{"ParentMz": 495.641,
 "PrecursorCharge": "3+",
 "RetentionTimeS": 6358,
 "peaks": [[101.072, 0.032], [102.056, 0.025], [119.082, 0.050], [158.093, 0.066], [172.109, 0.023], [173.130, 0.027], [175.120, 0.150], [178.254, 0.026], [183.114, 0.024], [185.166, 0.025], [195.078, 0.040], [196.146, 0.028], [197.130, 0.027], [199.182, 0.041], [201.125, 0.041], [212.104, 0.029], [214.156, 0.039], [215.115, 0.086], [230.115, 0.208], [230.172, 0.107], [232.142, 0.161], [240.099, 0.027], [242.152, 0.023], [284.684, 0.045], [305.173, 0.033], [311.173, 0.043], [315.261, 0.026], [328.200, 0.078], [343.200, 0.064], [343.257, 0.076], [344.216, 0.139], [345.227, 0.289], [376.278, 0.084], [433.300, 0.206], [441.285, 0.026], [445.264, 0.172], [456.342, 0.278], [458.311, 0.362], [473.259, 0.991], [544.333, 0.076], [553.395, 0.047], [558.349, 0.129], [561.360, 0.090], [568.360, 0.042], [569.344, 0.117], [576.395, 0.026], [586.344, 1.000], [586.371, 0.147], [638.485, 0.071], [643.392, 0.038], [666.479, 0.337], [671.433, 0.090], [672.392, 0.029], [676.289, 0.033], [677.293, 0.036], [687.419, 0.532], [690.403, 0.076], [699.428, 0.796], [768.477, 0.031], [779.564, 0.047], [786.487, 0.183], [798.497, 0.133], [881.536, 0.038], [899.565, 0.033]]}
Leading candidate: (tmt)-NELLVTQILGR
Probability: 99%
Modified residues: a TMT 6/10/11-plex tag on the N-terminus | Elemental formula: C63[13C]4H118N17[15N]O19 | Theoretical neutral mass: 1483.8925 Da | Matched intensity: 76% | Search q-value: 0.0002
Ions assigned: y1+ +R at 175.120, y2+ +G at 232.142, y3+ +L at 345.227, y4+ +I at 458.311, y5+ +Q at 586.371, y6+ +T at 687.419, y7+ +V at 786.487, y8+ +L at 899.565, b1+ +(tmt)-N at 344.216, b2+ +E at 473.259, b3+ +L at 586.344, b4+ +L at 699.428, b5+ +V at 798.497, y1-NH3+ at 158.093, y2-NH3+ at 215.115, y3-NH3+ at 328.200, y4-NH3+ at 441.285, y5-NH3+ at 569.344, y7-H2O+ at 768.477, b6-H2O+ at 881.536, a2+ at 445.264, a3+ at 558.349, a4+ at 671.433, VT-CO internal at 173.130, VT-H2O internal at 183.114, VT internal at 201.125, TQ-H2O internal at 212.104, QI-CO internal at 214.156, TQ internal at 230.115, QI internal at 242.152, TQI internal at 343.200, imm(Q) at 101.072, imm(E) at 102.056, tag ion at 230.172

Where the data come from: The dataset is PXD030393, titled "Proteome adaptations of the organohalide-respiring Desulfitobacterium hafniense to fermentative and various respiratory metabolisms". The specimen is from Desulfitobacterium hafniense DCB-2. The sample: strain: DCB-2; material: cells; extract: OFF-Gel peptide fraction; fraction: 07. Cleavage enzyme: trypsin. The measurements used Orbitrap Fusion Lumos as the mass spectrometer and HCD for fragmentation.